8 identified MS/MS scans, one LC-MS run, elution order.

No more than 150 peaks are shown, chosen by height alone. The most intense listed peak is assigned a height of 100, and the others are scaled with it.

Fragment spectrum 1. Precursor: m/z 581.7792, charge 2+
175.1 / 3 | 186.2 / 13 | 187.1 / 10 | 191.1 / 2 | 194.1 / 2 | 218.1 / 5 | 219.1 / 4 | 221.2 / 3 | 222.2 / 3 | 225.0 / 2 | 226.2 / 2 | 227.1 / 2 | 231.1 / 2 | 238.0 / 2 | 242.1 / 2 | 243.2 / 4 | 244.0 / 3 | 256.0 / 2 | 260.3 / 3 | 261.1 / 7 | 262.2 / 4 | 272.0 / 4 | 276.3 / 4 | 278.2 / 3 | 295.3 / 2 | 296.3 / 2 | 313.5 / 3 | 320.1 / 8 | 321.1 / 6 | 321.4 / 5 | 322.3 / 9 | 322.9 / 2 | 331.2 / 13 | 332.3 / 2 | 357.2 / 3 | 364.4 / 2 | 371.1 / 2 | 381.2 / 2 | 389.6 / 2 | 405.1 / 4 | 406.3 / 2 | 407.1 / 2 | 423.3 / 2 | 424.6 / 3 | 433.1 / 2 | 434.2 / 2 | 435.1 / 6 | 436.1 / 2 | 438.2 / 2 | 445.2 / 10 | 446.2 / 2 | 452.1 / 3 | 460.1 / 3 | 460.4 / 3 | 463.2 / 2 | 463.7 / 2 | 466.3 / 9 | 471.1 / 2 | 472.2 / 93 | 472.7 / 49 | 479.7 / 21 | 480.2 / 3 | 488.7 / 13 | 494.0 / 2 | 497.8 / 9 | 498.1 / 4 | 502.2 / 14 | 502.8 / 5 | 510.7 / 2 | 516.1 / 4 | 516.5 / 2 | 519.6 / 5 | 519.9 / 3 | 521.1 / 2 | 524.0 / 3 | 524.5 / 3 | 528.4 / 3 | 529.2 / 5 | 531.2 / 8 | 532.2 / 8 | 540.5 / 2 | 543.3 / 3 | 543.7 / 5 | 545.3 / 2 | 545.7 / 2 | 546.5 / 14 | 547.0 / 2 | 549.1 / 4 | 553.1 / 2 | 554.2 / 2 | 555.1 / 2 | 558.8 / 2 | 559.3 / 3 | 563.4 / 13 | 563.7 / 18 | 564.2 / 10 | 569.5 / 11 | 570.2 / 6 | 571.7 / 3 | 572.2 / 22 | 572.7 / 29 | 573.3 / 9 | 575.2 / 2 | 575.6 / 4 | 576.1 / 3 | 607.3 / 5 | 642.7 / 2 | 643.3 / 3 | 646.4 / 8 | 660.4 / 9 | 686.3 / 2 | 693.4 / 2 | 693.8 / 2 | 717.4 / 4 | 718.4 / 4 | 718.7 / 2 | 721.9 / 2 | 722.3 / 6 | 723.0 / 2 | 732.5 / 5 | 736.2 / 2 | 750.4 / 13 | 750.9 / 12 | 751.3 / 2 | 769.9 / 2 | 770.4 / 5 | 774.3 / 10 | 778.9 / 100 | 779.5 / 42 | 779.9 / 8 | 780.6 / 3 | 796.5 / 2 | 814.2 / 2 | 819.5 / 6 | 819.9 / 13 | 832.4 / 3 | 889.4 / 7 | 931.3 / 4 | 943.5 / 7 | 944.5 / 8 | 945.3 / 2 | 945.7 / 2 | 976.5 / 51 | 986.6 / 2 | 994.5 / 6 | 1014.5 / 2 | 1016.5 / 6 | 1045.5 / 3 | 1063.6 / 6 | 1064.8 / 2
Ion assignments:
y9	976.5
p-H2O++	572.7
y3	331.2
y9++	488.7
y8++	445.2
y7	774.3
b2	187.1
y6	660.4
y5	531.2
y8	889.4
b10	1016.5
y2	218.1
y10-H2O	1045.5
b7-NH3	686.3
b4-H2O	371.1
b3-H2O	256.0
Assignment: VSSDNEAELAK (confidence 0.99)
Theoretical neutral mass: 1161.5513 Da
Intensity explained: 17%
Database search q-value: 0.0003

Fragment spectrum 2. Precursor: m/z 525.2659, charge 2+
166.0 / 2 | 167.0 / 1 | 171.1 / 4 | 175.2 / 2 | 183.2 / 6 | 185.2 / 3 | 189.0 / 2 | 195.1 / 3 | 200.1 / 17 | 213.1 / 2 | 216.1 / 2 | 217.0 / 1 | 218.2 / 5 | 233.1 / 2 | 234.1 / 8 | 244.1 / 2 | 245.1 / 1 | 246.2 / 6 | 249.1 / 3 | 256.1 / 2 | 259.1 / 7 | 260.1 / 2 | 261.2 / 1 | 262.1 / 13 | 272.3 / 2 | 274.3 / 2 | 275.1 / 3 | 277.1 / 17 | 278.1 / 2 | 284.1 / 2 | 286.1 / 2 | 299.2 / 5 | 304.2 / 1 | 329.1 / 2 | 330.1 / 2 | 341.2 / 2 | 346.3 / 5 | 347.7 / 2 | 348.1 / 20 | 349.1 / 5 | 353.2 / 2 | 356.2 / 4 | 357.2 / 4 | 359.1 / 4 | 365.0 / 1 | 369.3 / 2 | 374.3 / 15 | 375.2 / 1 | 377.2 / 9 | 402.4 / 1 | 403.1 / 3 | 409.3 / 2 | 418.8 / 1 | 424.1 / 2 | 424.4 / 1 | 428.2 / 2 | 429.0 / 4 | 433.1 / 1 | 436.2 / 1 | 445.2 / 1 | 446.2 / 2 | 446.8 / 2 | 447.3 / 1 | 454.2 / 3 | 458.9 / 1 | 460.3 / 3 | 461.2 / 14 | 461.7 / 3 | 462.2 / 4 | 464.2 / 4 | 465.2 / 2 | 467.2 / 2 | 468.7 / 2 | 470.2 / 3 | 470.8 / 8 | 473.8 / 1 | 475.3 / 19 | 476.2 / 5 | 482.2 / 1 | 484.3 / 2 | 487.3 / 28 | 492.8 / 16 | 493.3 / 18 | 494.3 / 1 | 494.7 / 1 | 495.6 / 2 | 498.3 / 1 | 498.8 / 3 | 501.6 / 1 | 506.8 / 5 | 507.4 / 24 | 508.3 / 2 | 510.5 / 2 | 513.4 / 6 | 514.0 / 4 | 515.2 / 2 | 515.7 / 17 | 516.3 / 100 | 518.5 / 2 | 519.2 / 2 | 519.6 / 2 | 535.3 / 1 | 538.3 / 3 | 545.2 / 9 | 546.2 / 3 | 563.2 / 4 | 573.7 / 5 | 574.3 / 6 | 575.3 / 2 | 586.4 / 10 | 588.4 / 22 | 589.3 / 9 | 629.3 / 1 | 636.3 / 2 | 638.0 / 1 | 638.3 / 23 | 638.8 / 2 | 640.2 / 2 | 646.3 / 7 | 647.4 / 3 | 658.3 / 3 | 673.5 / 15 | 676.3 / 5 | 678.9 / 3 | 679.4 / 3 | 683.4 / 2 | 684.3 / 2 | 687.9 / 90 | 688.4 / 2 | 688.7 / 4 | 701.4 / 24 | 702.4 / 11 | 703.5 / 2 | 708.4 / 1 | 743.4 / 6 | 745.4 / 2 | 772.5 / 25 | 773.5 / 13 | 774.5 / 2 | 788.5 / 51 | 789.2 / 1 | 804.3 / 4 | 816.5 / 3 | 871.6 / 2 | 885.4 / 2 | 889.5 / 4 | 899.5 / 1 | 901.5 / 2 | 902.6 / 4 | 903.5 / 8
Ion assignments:
p-H2O++	516.3
y7	788.5
y4	487.3
y6	673.5
y3	374.3
b2	262.1
y5	586.4
b3	377.2
b5-H2O	545.2
a2	234.1
b8	903.5
y2	246.2
b6	676.3
b5	563.2
y8	889.5
b4	464.2
b7	804.3
b3-H2O	359.1
b6-H2O	658.3
b5-H2O 13C	546.2
y3 13C	375.2
Assignment: C(cam)TDSVIQVK (confidence 0.99)
Theoretical neutral mass: 1048.5223 Da
Intensity explained: 31%
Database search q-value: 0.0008

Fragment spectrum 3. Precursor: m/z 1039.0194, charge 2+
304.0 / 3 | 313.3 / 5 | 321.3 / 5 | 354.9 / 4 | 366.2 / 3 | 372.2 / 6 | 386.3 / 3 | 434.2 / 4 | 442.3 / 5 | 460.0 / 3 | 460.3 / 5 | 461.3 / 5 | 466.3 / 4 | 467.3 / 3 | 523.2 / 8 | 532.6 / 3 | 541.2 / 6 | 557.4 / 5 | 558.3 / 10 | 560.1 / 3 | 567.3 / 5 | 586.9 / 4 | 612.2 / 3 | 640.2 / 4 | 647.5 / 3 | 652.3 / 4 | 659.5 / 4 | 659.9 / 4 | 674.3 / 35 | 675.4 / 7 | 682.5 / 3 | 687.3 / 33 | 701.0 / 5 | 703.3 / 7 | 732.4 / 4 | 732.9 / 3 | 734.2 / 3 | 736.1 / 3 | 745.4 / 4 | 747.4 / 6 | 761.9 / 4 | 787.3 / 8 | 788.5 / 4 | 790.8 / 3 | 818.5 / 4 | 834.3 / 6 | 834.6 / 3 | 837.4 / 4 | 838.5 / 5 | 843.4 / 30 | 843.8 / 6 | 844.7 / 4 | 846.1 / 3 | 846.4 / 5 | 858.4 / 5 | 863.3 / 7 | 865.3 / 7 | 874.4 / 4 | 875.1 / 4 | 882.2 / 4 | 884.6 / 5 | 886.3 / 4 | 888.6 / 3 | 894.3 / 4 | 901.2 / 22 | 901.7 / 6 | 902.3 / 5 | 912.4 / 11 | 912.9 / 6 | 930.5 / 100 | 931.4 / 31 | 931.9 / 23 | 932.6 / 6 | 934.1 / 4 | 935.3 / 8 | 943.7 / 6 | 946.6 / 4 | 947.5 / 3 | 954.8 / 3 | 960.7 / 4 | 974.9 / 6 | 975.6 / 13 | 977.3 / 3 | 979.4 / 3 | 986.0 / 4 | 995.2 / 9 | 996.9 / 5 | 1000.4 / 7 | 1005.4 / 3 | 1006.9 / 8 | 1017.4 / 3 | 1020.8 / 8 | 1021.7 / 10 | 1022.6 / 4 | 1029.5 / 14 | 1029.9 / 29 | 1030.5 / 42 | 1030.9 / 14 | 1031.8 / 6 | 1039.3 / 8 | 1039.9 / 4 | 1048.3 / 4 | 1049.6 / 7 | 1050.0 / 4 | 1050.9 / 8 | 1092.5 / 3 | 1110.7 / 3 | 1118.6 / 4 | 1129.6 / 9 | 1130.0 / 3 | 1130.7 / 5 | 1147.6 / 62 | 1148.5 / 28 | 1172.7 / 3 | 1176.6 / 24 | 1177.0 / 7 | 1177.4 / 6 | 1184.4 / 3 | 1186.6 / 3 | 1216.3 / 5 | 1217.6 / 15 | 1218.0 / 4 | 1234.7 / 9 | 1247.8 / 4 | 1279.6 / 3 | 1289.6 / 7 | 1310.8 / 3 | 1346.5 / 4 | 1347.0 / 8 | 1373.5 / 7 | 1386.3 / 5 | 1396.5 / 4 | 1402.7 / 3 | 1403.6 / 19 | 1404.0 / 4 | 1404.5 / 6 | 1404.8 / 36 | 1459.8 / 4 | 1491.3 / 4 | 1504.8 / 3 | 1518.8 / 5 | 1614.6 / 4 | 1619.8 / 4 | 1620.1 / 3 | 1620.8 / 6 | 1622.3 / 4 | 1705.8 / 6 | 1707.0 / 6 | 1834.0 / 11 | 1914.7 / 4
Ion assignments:
y9	930.5
b11	1147.6
b6	674.3
y9 13C	931.4
p-H2O++	1029.9
b11 13C	1148.5
y11	1176.6
y18++	931.9
b9	901.2
y14	1403.6
y10	1029.5
b18	1834.0
y9-H2O	912.4
b11-H2O	1129.6
y13	1347.0
a7	703.3
b5-H2O	541.2
b17	1705.8
b17 13C	1707.0
y3	372.2
y15	1518.8
y16	1619.8
y7	732.4
b14	1402.7
Assignment: VDDKTDGGLFVPTGSSEKPK (confidence 0.99)
Theoretical neutral mass: 2076.0375 Da
Intensity explained: 39%
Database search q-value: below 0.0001

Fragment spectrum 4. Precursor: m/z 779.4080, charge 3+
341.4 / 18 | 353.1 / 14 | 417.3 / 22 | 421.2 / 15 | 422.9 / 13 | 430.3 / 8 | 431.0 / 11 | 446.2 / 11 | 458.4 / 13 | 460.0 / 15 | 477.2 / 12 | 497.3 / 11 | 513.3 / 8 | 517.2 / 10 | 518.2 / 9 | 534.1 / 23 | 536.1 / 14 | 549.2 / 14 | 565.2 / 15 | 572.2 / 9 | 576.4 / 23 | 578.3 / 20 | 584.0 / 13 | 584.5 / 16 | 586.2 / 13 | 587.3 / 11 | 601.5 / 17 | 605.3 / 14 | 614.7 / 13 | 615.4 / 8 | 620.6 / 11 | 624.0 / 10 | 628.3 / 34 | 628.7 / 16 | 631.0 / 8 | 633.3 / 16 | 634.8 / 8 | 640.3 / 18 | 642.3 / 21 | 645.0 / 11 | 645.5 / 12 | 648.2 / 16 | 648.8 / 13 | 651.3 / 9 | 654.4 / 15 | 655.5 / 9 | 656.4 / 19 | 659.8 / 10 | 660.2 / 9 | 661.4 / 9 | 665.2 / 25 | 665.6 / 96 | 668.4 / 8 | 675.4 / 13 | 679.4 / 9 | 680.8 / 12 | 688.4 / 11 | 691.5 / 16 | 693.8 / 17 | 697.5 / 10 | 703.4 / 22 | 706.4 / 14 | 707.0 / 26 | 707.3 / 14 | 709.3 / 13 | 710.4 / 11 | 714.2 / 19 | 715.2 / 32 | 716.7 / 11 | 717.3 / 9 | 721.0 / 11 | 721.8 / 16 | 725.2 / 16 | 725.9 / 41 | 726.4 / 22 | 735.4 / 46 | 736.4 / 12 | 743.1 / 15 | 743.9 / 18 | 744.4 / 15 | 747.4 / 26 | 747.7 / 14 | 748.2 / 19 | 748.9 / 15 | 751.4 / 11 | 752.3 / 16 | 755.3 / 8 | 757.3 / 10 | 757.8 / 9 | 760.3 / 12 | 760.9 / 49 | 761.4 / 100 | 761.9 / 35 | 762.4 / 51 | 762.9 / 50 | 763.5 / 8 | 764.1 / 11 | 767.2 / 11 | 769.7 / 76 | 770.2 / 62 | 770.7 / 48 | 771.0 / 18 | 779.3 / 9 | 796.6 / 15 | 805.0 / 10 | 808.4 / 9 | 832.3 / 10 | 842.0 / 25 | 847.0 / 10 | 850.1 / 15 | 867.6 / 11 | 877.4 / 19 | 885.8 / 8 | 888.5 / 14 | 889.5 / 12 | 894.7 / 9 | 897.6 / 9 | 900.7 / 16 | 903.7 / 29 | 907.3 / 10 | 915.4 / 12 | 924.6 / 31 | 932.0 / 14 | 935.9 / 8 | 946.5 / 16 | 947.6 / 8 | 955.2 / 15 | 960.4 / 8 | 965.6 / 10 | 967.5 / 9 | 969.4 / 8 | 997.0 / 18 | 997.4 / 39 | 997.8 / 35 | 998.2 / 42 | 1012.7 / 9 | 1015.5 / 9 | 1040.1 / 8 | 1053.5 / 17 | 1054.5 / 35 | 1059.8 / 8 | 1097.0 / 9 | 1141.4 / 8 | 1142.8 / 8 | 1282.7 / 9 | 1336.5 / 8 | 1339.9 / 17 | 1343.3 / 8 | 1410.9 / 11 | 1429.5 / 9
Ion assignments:
b16++	735.4
y9	924.6
b15++	707.0
y17++	842.0
b14++	642.3
y5	584.5
b20++	955.2
y7	796.6
b5	446.2
y8	867.6
y6	697.5
b9	808.4
y21++	1040.1
Assignment: ASVTSHAGPSTSAEEGAVLRPIAK (confidence 0.90)
Theoretical neutral mass: 2335.2132 Da
Intensity explained: 9%
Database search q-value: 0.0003

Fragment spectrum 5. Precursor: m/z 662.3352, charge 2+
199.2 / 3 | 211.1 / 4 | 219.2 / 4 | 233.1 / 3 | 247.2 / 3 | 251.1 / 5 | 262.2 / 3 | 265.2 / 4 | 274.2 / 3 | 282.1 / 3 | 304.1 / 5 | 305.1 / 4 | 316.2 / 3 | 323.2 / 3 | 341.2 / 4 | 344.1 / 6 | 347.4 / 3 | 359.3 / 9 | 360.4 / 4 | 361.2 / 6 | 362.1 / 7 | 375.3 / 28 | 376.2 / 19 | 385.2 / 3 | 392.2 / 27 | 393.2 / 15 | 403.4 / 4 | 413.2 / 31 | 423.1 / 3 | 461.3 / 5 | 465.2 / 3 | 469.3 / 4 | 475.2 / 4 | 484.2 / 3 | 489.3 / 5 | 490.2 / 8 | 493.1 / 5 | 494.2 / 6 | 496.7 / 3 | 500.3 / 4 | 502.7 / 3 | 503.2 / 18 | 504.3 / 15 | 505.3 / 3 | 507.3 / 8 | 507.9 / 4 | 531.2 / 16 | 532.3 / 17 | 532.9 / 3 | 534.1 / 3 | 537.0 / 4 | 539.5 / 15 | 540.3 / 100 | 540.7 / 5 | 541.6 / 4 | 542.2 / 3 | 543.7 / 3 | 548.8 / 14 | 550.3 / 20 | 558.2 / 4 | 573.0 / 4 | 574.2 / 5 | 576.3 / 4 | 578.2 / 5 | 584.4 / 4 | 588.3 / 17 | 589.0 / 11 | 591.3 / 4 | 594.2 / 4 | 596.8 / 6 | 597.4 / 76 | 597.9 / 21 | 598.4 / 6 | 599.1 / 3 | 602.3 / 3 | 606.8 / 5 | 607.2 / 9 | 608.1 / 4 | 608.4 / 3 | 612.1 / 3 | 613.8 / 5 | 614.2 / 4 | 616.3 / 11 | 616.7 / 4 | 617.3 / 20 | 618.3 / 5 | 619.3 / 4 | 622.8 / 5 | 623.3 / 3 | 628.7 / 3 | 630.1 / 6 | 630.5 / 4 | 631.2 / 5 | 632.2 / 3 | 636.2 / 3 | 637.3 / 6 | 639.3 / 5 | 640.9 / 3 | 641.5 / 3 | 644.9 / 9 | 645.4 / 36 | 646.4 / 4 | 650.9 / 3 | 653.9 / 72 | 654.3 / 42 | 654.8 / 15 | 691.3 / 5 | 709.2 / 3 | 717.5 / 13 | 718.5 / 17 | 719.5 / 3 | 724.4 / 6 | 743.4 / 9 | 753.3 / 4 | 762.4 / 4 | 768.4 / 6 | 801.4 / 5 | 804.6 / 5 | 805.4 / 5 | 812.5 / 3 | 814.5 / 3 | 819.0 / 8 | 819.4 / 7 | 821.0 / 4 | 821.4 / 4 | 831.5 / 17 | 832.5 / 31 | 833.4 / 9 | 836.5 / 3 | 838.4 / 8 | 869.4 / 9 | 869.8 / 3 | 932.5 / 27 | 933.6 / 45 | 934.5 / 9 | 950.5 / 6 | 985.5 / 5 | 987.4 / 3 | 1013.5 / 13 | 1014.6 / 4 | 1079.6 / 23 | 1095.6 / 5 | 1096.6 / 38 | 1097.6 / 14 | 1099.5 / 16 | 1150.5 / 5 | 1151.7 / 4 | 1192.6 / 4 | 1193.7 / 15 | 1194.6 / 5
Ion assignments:
y3	375.3
y8	932.5
b3	392.2
y4	503.2
y7	831.5
y6	717.5
y5	616.3
y6++	359.3
b5	607.2
b6-NH3	691.3
y9	1095.6
b5 13C	608.1
b7	821.4
b4-H2O	475.2
y10	1192.6
b2-H2O	211.1
y7-NH3	814.5
y2	274.2
Assignment: MPYTNTLQTVR (confidence 0.99)
Theoretical neutral mass: 1322.6653 Da
Intensity explained: 14%
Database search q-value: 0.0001

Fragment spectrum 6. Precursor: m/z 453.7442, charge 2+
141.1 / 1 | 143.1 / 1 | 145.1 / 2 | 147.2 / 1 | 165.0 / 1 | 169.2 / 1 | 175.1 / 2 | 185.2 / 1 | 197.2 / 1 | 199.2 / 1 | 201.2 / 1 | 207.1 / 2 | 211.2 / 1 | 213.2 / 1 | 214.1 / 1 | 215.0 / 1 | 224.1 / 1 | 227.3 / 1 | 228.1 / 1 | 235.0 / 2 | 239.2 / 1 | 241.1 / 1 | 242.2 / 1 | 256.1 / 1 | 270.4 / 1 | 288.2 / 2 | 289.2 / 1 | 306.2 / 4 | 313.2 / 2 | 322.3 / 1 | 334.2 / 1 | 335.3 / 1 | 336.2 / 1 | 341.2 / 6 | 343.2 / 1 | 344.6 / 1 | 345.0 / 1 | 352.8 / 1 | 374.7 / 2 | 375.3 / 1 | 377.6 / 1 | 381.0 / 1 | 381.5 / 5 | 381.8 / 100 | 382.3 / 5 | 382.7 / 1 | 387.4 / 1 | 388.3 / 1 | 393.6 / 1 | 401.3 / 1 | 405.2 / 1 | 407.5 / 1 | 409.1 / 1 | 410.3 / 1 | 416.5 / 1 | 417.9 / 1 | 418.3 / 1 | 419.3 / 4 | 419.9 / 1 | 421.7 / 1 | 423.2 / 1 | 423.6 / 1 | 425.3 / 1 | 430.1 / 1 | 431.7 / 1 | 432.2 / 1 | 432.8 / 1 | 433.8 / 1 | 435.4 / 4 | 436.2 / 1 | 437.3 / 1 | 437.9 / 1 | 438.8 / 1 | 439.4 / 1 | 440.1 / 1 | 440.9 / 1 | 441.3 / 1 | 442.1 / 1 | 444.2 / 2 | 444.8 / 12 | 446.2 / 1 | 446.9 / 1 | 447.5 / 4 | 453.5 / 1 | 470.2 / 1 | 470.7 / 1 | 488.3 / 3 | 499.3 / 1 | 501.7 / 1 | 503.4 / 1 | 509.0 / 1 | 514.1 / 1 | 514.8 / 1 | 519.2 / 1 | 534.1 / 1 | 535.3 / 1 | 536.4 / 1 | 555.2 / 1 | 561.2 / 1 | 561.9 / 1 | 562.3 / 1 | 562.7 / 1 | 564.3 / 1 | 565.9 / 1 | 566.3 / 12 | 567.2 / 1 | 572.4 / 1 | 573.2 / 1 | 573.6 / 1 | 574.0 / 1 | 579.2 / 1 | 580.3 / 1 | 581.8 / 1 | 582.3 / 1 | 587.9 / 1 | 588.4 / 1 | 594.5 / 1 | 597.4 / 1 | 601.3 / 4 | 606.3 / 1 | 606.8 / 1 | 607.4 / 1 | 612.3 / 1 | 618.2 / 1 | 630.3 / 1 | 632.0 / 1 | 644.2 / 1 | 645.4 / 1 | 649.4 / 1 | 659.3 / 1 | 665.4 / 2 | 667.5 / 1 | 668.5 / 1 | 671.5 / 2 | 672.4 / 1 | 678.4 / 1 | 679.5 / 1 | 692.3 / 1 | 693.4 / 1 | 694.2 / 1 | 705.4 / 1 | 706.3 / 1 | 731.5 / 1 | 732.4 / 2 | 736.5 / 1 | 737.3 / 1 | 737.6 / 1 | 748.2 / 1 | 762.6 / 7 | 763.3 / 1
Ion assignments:
y6++	381.8
p-H2O++	444.8
y4	566.3
y6	762.6
b4	341.2
y2	306.2
y3	419.3
b6	601.3
b5	488.3
y5	665.4
y1	175.1
y2-H2O	288.2
a4	313.2
y4 13C	567.2
Assignment: GSPVFLMR (confidence 0.99)
Theoretical neutral mass: 905.4793 Da
Intensity explained: 63%
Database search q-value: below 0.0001

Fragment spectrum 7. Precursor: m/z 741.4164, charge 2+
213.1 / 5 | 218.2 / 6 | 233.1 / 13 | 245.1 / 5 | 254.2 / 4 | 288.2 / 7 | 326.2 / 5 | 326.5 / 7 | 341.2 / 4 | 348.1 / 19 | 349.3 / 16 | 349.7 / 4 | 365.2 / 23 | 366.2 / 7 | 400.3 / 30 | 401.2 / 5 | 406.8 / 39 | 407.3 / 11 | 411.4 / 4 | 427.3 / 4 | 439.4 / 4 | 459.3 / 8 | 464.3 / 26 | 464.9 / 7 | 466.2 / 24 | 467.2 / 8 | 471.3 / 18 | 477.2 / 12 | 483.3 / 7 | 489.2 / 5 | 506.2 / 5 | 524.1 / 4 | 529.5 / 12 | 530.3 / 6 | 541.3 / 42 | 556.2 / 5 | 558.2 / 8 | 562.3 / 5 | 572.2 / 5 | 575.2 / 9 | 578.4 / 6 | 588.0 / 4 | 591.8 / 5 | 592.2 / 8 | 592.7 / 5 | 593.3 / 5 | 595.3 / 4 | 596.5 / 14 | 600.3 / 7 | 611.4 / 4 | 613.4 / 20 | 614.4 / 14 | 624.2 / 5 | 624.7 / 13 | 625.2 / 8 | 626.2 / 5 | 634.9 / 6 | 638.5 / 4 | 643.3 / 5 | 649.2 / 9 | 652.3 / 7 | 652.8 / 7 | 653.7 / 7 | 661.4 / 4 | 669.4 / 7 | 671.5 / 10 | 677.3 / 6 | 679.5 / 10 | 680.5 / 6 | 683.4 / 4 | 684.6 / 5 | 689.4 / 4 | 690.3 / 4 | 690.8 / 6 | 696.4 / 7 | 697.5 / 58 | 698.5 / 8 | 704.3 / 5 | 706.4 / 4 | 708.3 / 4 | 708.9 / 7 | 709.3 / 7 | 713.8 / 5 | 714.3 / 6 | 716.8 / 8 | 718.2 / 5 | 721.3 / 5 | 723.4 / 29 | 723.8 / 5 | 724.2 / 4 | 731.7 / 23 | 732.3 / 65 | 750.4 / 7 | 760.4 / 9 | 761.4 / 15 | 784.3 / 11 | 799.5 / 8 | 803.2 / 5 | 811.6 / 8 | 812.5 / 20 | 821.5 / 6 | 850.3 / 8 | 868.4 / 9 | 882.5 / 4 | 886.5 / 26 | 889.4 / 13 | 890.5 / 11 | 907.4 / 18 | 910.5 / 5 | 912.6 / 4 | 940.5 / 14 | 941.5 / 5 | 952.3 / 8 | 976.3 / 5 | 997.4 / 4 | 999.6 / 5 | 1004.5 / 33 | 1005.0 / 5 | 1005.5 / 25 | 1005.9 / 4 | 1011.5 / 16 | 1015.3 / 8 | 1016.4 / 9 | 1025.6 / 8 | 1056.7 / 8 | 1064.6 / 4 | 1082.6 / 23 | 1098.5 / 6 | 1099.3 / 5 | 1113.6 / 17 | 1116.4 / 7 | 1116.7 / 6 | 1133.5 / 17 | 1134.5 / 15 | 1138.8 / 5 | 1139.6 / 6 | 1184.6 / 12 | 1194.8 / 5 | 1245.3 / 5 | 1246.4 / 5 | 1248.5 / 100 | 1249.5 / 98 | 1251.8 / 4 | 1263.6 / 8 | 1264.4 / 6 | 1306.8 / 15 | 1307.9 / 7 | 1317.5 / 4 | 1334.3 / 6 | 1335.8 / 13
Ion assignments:
p-H2O++	732.3
y4	400.3
y9	886.5
b12	1082.6
y5	471.3
y12	1113.6
b11	1011.5
b7	596.5
b15	1335.8
y13	1184.6
y7	671.5
b9	811.6
y8	799.5
y6	600.3
b6	483.3
b7-H2O	578.4
y4 13C	401.2
y10	999.6
b10	882.5
b8	683.4
b12-H2O	1064.6
Assignment: ALLAGGLSQAEAPGVK (confidence 0.99)
Theoretical neutral mass: 1480.8249 Da
Intensity explained: 18%
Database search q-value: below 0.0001

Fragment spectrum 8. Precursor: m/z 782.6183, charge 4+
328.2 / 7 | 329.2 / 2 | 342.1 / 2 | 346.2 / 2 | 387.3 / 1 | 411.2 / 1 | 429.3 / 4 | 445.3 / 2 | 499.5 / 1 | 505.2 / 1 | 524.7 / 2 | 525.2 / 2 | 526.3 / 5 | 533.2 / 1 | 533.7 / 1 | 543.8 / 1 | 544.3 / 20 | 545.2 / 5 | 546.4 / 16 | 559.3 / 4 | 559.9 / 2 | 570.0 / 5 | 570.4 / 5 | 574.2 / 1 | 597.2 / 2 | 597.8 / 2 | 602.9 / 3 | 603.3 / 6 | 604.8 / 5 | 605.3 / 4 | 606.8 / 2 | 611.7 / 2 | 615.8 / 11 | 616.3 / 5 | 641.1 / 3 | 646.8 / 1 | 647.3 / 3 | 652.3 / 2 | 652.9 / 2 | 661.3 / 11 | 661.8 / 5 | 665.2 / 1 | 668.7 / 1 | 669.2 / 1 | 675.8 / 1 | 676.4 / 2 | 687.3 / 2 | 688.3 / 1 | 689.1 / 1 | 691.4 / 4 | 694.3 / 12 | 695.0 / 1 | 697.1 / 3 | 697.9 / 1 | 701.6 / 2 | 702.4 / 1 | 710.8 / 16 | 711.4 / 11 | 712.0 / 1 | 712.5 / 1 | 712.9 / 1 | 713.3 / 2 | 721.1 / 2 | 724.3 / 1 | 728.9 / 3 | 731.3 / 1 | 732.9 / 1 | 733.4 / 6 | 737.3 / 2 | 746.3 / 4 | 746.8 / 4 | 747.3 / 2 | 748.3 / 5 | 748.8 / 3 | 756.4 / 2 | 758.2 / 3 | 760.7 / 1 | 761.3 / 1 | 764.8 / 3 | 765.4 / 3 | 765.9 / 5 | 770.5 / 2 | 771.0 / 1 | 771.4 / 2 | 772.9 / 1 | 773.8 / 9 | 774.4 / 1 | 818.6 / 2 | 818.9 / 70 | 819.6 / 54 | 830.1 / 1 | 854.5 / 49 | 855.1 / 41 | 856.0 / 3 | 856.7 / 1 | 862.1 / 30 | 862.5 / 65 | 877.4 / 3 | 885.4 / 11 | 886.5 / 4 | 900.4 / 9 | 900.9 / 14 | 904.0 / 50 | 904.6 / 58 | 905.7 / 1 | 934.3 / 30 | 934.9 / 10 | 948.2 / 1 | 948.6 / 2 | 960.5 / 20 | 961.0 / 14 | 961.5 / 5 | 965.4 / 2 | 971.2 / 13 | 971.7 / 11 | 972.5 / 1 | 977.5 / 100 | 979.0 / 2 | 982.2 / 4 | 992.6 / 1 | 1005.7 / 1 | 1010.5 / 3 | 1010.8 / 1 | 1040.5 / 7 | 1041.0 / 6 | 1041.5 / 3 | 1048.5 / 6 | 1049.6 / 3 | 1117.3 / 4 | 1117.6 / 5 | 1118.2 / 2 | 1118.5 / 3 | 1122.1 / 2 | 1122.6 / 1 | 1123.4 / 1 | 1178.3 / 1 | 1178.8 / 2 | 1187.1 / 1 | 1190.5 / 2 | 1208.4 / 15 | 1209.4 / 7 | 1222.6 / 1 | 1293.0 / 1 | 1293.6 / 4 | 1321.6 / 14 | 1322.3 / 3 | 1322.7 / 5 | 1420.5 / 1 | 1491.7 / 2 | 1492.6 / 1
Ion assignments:
y25+++	977.5
y14++	818.9
y22+++	862.5
y16++	904.0
y15++	854.5
y24+++	934.3
y17++	960.5
b5	544.3
b12++	710.8
y14+++	546.4
b10	1208.4
b11	1321.6
y18+++	694.3
b8	885.4
b11++	661.3
y23+++	900.4
y18++	1040.5
b3	328.2
b10 13C	1209.4
b9	1048.5
b5 13C	545.2
b5-H2O	526.3
b8 13C	886.5
b4	429.3
b9 13C	1049.6
b10-H2O	1190.5
y13++	770.5
Assignment: VVETDPDEYC(cam)IVAPDTVIHC(cam)EGEPVKR (confidence 0.99)
Theoretical neutral mass: 3126.4638 Da
Intensity explained: 51%
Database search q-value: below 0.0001

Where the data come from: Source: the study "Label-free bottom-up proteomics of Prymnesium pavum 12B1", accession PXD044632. Sampled organism(s): Prymnesium parvum. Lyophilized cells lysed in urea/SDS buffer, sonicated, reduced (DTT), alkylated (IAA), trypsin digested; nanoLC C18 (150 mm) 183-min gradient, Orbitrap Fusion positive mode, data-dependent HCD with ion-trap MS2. Digestion: trypsin. The mass spectrometer used was Orbitrap Fusion, with CID as the fragmentation method. MS2 resolution: low (0.5 m/z tolerance).